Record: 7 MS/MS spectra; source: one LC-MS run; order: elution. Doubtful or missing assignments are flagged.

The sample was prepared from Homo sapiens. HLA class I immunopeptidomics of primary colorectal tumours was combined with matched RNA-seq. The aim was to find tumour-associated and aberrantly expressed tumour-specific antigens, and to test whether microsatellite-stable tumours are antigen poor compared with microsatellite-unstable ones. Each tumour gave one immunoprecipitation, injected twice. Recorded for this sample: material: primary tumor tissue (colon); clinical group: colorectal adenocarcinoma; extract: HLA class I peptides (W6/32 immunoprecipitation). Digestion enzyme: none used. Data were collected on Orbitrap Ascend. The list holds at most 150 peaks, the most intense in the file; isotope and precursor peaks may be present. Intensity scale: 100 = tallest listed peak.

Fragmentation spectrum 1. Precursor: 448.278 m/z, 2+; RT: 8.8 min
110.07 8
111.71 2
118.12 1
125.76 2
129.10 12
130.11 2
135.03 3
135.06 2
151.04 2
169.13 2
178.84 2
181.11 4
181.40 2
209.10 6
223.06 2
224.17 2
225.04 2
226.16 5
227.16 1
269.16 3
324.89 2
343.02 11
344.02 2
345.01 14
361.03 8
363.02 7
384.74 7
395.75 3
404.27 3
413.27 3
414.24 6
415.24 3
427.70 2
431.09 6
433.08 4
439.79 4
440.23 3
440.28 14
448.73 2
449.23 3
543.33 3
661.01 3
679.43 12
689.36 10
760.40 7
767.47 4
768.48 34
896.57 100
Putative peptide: unknown

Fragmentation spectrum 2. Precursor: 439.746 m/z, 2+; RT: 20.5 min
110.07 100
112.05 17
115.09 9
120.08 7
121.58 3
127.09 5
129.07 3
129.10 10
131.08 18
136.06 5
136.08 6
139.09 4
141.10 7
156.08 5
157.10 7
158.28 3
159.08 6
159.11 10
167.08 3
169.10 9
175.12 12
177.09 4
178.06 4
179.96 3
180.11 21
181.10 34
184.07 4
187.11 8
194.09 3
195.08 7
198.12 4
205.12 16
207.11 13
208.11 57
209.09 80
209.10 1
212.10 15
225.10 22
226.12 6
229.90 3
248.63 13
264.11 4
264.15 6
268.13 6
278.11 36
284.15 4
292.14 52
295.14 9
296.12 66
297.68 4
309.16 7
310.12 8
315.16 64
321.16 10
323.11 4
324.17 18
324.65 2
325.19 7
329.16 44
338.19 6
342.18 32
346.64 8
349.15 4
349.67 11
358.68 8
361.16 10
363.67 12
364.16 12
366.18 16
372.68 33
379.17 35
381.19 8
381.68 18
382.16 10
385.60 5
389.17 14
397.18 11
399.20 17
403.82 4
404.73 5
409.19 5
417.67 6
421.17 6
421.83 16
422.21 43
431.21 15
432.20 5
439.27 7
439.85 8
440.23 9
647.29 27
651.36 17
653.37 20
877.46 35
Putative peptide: not identified

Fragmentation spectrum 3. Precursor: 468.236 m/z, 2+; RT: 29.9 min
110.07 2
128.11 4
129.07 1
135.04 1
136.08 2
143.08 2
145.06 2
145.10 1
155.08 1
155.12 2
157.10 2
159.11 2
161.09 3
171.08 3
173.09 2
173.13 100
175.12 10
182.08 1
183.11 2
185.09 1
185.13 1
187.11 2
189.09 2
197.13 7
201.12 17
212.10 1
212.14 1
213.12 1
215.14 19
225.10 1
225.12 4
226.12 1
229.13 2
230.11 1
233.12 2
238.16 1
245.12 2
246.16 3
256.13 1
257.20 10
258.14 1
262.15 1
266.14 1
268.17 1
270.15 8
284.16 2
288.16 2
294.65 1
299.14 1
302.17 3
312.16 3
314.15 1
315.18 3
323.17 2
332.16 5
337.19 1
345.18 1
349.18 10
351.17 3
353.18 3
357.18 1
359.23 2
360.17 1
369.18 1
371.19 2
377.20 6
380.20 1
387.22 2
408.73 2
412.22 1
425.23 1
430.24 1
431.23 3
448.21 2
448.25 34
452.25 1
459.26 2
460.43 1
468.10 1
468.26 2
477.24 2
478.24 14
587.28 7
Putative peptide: SVTCPVSSR
Probability correct: 0.90
Marked peaks:
m/z 448.25: y4
m/z 349.18: y3
m/z 175.12: y1
m/z 270.15: b3-H2O
m/z 587.28: b6
m/z 332.16: y3-NH3
m/z 431.23: y4-NH3
m/z 245.12: y2-NH3
m/z 288.16: b3
m/z 159.11: a2
m/z 371.19: int. PVSS
m/z 284.16: int. PVS
m/z 187.11: b2
m/z 430.24: y4-H2O
m/z 262.15: y2

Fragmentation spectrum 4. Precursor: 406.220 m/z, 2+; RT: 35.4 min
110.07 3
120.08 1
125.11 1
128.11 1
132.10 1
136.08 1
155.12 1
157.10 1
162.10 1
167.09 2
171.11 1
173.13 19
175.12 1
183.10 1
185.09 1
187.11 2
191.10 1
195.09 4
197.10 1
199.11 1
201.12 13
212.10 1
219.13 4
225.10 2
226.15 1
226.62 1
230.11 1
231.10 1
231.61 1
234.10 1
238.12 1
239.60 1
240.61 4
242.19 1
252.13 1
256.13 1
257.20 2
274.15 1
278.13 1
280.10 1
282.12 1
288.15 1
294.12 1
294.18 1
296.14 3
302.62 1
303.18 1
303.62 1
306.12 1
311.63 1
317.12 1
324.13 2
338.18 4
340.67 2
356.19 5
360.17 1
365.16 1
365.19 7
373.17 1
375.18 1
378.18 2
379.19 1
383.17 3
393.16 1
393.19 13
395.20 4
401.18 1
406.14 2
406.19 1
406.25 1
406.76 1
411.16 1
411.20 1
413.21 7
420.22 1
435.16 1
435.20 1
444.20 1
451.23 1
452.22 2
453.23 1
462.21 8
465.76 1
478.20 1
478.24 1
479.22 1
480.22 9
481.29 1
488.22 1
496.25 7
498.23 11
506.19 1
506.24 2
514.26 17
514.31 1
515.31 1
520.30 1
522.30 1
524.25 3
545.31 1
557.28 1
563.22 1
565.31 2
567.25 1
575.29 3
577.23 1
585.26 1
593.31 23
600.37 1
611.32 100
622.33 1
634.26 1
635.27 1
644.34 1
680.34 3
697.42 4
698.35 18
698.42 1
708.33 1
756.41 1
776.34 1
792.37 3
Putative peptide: ISPTGHSL
Probability correct: 0.98
Marked peaks:
m/z 611.32: y6
m/z 593.31: b6
m/z 173.13: a2
m/z 698.35: y7
m/z 514.26: y5
m/z 393.19: int. PTGH
m/z 201.12: b2
m/z 480.22: int. PTGHS
m/z 496.25: y5-H2O
m/z 413.21: y4
m/z 356.19: y3
m/z 338.18: y3-H2O
m/z 395.20: y4-H2O
m/z 195.09: int. GH
m/z 219.13: y2
m/z 296.14: int. TGH
m/z 680.34: b7
m/z 110.07: Imm-H
m/z 575.29: b6-H2O
m/z 383.17: int. TGHS
m/z 340.67: b7²⁺
m/z 225.10: int. HS
m/z 167.09: int. GH-CO
m/z 565.31: a6
m/z 171.11: int. PT-CO
m/z 157.10: int. SP-CO
m/z 132.10: y1
m/z 282.12: int. GHS
m/z 278.13: int. TGH-H2O
m/z 185.09: int. SP
m/z 238.12: int. PTG-H2O
m/z 199.11: int. PT
m/z 256.13: int. PTG

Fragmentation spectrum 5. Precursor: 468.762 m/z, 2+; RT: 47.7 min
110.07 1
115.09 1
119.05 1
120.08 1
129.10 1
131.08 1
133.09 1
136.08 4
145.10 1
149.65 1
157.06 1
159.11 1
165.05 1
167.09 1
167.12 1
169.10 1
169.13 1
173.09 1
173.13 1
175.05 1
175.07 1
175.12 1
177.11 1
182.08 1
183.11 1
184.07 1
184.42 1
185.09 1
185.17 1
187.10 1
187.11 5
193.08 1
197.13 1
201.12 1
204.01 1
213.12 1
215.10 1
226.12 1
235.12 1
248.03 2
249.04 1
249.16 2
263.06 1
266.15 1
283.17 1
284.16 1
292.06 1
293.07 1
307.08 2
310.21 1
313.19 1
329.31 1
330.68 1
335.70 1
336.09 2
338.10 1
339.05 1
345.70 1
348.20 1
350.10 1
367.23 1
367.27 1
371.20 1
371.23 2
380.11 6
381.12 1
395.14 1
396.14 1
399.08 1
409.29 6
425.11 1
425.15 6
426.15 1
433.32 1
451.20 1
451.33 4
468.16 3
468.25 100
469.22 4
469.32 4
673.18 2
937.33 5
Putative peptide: unidentified

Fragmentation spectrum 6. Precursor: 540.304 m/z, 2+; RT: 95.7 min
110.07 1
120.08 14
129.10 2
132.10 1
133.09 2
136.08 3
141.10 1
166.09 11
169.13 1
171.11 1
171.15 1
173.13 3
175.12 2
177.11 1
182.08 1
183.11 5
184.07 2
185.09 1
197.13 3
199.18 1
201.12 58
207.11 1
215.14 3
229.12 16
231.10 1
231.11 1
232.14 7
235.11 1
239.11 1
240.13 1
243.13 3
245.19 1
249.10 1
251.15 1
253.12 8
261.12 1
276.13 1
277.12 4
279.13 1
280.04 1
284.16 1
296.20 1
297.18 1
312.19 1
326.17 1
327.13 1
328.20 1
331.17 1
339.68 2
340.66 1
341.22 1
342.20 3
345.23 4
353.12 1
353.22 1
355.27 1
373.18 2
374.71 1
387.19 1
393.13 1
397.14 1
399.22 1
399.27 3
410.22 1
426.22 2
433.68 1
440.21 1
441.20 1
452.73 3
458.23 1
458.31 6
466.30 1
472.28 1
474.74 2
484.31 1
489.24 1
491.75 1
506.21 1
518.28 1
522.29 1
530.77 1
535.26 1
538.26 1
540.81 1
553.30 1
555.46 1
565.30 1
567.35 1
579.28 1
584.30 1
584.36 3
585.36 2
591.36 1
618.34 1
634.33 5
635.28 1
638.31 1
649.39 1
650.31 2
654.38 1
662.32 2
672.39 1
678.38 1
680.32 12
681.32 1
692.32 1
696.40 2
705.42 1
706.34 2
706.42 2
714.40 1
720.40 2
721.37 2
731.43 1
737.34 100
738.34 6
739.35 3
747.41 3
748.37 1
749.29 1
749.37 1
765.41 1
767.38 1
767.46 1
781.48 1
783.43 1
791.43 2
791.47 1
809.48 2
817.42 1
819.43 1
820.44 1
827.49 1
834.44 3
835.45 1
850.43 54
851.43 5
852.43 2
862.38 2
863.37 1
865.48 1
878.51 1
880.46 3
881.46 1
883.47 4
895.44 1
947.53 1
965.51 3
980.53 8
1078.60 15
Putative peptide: TIEKELISF
Probability correct: 0.80
Marked peaks:
m/z 120.08: Imm-F
m/z 166.09: y1
m/z 253.12: y2
m/z 215.14: b2
m/z 197.13: b2-H2O
m/z 809.48: b7-H2O
m/z 696.40: b6-H2O
m/z 827.49: b7
m/z 326.17: b3-H2O
m/z 714.40: b6
m/z 472.28: b4
m/z 235.11: y2-H2O

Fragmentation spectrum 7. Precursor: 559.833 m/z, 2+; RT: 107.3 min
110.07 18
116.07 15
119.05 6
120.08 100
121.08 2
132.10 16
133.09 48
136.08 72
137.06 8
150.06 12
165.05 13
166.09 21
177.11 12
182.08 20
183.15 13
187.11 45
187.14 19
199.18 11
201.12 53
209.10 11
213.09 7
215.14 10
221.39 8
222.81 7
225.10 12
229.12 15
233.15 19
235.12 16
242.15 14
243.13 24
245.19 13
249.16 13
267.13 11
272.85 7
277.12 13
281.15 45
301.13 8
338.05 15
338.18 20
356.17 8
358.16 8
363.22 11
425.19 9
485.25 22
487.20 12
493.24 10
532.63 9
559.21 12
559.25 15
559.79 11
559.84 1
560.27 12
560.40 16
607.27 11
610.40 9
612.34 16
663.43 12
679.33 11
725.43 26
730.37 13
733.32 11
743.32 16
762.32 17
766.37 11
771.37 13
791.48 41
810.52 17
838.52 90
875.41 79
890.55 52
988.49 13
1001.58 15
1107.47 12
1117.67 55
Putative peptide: DLVQRILYV
Probability correct: 0.98
Marked peaks:
m/z 838.52: b7
m/z 136.08: Imm-Y
m/z 201.12: a2
m/z 890.55: y7
m/z 281.15: y2
m/z 791.48: y6
m/z 725.43: b6
m/z 810.52: a7
m/z 612.34: b5
m/z 229.12: b2
m/z 1001.58: b8
m/z 663.43: y5
m/z 363.22: b6²⁺